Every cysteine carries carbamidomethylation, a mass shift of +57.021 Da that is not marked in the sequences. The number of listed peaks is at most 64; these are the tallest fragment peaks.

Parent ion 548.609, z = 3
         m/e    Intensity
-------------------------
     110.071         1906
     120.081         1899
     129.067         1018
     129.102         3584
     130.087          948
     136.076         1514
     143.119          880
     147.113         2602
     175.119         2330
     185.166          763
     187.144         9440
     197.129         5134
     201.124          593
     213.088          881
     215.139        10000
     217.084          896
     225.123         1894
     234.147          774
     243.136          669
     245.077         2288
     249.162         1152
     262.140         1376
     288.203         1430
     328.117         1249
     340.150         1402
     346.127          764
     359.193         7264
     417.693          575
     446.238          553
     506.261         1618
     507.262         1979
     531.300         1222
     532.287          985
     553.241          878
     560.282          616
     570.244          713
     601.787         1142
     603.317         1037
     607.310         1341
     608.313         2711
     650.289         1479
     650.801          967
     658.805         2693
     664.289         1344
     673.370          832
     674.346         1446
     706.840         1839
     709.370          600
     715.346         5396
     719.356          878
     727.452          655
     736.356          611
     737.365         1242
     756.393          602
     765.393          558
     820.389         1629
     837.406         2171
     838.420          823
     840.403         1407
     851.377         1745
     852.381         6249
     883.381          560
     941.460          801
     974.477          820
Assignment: TLINNNHYAADEIR - 99%
Modifications: none | Elemental formula: C70H110N22O24 | Backbone bonds with an ion: 9 of 13 | Order taken from the database: T1-L2, A10-E12
Marked peaks: [(110.071, "immonium H"), (136.076, "immonium Y"), (175.119, "y1"), (187.144, "a2"), (197.129, "b2-H2O"), (215.139, "b2"), (217.084, "internal DE-CO"), (225.123, "internal EI-H2O"), (243.136, "internal EI"), (245.077, "internal DE"), (288.203, "y2"), (601.787, "y10^2+"), (603.317, "y5"), (650.289, "y11-NH3^2+"), (658.805, "y11^2+"), (674.346, "y6"), (706.840, "y12-NH3^2+"), (715.346, "y12^2+"), (820.389, "y7-NH3"), (837.406, "y7"), (974.477, "y8")]

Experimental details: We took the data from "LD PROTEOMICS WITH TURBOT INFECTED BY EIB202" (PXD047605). Taxon: Scophthalmus maximus. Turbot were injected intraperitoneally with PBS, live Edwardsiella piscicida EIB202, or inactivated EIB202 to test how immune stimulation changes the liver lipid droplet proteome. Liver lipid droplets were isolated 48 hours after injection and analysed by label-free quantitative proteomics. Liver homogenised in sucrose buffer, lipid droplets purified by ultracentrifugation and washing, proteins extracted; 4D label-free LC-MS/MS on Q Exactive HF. Sample conditions: material: liver lipid droplets; time: 48 hours post-injection; treatment: PBS injection (control). Proteolysis was carried out with trypsin. MS instrument: Q Exactive HF | fragmentation: HCD.